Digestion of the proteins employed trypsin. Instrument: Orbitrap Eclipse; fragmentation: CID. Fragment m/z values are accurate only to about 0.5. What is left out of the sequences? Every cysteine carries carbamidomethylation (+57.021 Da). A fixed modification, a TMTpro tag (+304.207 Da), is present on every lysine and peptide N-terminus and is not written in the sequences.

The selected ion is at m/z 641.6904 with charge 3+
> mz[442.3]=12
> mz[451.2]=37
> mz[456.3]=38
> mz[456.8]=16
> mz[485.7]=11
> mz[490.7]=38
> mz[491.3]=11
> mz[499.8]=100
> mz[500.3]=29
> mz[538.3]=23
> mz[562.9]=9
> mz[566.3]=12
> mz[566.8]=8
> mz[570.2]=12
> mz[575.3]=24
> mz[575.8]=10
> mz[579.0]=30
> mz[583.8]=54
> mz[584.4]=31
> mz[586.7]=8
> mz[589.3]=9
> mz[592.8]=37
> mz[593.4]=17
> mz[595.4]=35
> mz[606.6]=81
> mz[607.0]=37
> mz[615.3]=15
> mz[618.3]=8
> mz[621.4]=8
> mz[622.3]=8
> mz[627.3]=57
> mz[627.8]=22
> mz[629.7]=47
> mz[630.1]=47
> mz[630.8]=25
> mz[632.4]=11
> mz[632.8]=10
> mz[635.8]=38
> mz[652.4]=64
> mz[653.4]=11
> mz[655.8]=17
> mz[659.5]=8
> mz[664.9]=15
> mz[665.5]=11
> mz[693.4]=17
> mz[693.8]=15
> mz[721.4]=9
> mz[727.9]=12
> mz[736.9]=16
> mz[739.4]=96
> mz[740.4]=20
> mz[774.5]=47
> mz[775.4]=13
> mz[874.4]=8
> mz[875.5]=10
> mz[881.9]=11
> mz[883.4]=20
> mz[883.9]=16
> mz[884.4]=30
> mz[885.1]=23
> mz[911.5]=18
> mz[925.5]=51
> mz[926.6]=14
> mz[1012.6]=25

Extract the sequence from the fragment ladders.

Precursor at m/z 641.6904 and 3+, hence neutral mass 1922.049 Da.

y series, C-terminal residue first, counted from water plus a proton (19.018):
y1 451.2: +432.2 = K(+304.21)
y2 538.3: +87.1 = S
y3 595.4: +57.1 = G
y4 652.4: +57.0 = G
y5 739.4: +87.0 = S
y6 925.5: +186.1 = W
y7 1012.6: +87.1 = S
End of the y ladder to MH+: 910.5 = unidentified residues

b ladder, read from the N-terminal end, beginning with a proton (1.007):
b? 659.5: +658.5 = unidentified residues
b? 774.5: +115.0 = D
b? 911.5: +137.0 = H

From these steps alone: <658.5>DHSWSGGSK.

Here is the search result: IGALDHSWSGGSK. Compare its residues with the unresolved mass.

658.5 Da is [TMTpro]-IGAL, whose residues add up to 658.434.
The whole peptide comes to 1922.051 Da, against 1922.049 measured.

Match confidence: very high
Peak labels: y1 at 451.2 | b6^2 at 456.3 | b7^2 at 499.8 | y2 at 538.3 | y8^2 at 575.3 | b8^2 at 592.8 | y3 at 595.4 | y9^2 at 632.8 | precursor-H2O^3 at 635.8 | y4 at 652.4 | y4+i at 653.4 | b4 at 659.5 | b10^2 at 664.9 | b11^2 at 693.4 | y5-H2O at 721.4 | b12^2 at 736.9 | y5 at 739.4 | y5+i at 740.4 | b5 at 774.5 | b5+i at 775.4 | b6 at 911.5 | y6 at 925.5 | y6+i at 926.6 | y7 at 1012.6